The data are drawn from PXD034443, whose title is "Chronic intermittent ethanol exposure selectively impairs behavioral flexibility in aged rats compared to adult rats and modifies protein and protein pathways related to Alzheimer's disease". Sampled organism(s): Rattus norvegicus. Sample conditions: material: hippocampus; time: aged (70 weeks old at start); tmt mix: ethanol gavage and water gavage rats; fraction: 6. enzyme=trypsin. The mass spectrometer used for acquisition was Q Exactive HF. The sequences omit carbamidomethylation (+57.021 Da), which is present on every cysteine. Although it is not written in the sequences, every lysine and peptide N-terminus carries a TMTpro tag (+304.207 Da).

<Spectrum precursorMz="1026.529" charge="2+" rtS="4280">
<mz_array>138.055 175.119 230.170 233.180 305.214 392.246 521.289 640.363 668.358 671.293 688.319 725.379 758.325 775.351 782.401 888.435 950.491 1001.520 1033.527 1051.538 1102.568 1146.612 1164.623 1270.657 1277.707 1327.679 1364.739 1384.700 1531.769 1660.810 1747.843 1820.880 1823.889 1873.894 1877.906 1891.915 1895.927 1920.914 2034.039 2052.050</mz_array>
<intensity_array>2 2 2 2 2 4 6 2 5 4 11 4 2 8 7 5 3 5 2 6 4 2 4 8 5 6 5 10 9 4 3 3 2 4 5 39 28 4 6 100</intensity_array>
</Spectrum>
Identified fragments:
* 175.12 = y1 +R
* 688.32 = y7
* 775.35 = y8 +S
* 888.44 = y9 +L
* 1001.52 = y10 +L
* 1102.57 = y11 +T
* 1270.66 = y13 +PA
* 1327.68 = y14 +G
* 1384.70 = y15 +G
* 1531.77 = y16 +F
* 1660.81 = y17 +E
* 392.25 = b1 +S
* 521.29 = b2 +E
* 668.36 = b3 +F
* 725.38 = b4 +G
* 782.40 = b5 +G
* 950.49 = b7 +PA
* 1051.54 = b8 +T
* 1164.62 = b9 +L
* 1277.71 = b10 +L
* 1364.74 = b11 +S
* 671.29 = y7-NH3
* 758.33 = y8-NH3
* 1033.53 = b8-H2O
* 1146.61 = b9-H2O
* 640.36 = a3
* 2052.05 = precursor
* 305.21 = intact tag
Candidate: SEFGGPATLLSPGGACAR, 0.99
PTMs: only the fixed ones | Elemental formula: C82[13C]7H143N23[15N]2O28S | Calculated mass: 2051.0431 Da | Share of listed intensity explained: 70% | Backbone bonds with an ion: 11 of 17 | Precursor neutral mass: 2051.043 Da